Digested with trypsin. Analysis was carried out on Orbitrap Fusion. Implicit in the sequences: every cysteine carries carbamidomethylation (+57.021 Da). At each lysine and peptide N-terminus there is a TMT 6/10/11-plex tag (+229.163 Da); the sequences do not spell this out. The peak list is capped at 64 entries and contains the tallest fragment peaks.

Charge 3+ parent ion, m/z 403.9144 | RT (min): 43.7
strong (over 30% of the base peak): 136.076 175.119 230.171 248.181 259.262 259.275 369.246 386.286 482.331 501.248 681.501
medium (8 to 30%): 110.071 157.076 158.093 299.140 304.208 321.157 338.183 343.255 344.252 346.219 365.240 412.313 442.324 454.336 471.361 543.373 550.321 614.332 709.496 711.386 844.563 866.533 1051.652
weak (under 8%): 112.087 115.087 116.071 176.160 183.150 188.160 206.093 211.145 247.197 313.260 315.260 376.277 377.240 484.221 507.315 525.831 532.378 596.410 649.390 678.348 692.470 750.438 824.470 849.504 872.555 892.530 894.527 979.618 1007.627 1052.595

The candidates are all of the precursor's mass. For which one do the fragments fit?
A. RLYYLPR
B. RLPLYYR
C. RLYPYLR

The answer is B. Compare the matched b and y ions: 3 for A, 9 for B and 3 for C.

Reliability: firm
Fragment matches: y1 175.12, y2 338.18, y3 501.25, y4 614.33, y5 711.39, y6 824.47, b3 596.41, b4 709.50, b5 872.56, y1-17 158.09, y2-17 321.16, y3-17 484.22, b2-17 482.33, b4-17 692.47, a2 471.36, a4 681.50, a5 844.56, R-17 immonium 112.09, Y immonium 136.08, tag ion 230.17